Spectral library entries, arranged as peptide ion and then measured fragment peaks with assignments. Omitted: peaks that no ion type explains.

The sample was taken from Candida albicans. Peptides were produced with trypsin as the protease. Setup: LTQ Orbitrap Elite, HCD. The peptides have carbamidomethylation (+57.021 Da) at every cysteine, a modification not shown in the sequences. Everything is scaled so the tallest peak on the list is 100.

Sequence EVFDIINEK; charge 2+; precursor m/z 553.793
- 102.056, 15.1% <a1+>
- 120.082, 100.0% <imm. F>
- 129.103, 30.3% <y1-H2O+>
- 130.087, 15.4% <y1-NH3+>
- 147.114, 30.7% <y1+>
- 201.124, 66.3% <a2+>
- 211.112, 6.8% <b2-H2O+>
- 229.119, 13.8% <b2+>
- 258.146, 9.7% <y2-H2O+>
- 276.157, 7.0% <y2+>
- 373.173, 8.1% <y3-NH3+>
- 376.190, 6.4% <b3+>
- 390.201, 26.1% <y3+>
- 503.286, 17.7% <y4+>
- 616.371, 12.5% <y5+>
- 731.397, 16.7% <y6+>
- 878.468, 12.7% <y7+>
Match confidence: firm

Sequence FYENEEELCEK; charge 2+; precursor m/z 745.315
- 102.056, 6.5% <imm. E>
- 120.082, 87.3% <imm. F>
- 129.103, 8.5% <y1-H2O+>
- 130.087, 5.3% <y1-NH3+>
- 133.044, 2.9% <imm. C(cam)>
- 136.077, 100.0% <imm. Y>
- 147.114, 8.9% <y1+>
- 216.099, 2.3% <internal EN-CO>
- 226.083, 6.5% <internal EN-H2O>
- 231.099, 2.2% <internal EE-CO>
- 244.094, 8.8% <internal EN>
- 258.147, 6.7% <y2-H2O+>
- 259.093, 5.1% <internal EE>
- 265.120, 7.3% <internal YE-CO>
- 276.157, 6.6% <y2+>
- 283.146, 82.5% <a2+>
- 290.083, 4.6% <internal CE>
- 293.115, 7.6% <internal YE>
- 311.141, 18.3% <b2+>
- 355.129, 3.9% <internal ENE-H2O>
- 373.136, 3.9% <internal ENE>
- 388.136, 2.7% <internal EEE>
- 407.160, 2.3% <internal YEN>
- 418.179, 2.3% <y3-H2O+>
- 436.189, 25.6% <y3+>
- 502.178, 3.8% <internal ENEE>
- 549.274, 17.7% <y4+>
- 660.305, 2.2% <y5-H2O+>
- 678.317, 10.0% <y5+>
- 789.350, 2.8% <y6-H2O+>
- 807.359, 13.4% <y6+>
- 918.386, 3.3% <y7-H2O+>
- 936.404, 7.7% <y7+>
- 1033.421, 3.9% <y8-NH3+>
- 1050.448, 17.1% <y8+>
- 1161.479, 7.3% <y9-H2O+>
- 1162.473, 7.6% <y9-NH3+>
- 1179.491, 20.2% <y9+>
- 1342.564, 3.9% <y10+>
Match confidence: firm

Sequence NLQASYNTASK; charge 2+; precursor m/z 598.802
- 101.072, 26.1% <imm. Q>
- 129.103, 24.0% <y1-H2O+>
- 130.087, 8.9% <y1-NH3+>
- 136.077, 25.5% <imm. Y>
- 147.114, 17.2% <y1+>
- 198.089, 3.9% <internal NT-H2O>
- 200.105, 6.1% <internal QA>
- 200.141, 100.0% <a2+>
- 211.109, 4.2% <b2-NH3+>
- 216.099, 33.9% <internal NT>
- 216.135, 3.8% <y2-H2O+>
- 228.136, 22.0% <b2+>
- 234.146, 14.0% <y2+>
- 242.151, 7.8% <internal LQ>
- 278.115, 4.3% <internal YN>
- 305.184, 13.9% <y3+>
- 322.144, 4.7% <internal ASY>
- 339.167, 5.5% <b3-NH3+>
- 356.196, 15.4% <b3+>
- 406.231, 13.2% <y4+>
- 476.234, 11.0% <y9-H2O++>
- 520.279, 12.8% <y5+>
- 683.341, 8.2% <y6+>
- 770.372, 21.3% <y7+>
- 824.387, 4.3% <y8-NH3+>
- 841.410, 35.8% <y8+>
- 952.443, 21.4% <y9-NH3+>
- 969.467, 16.7% <y9+>
Match confidence: firm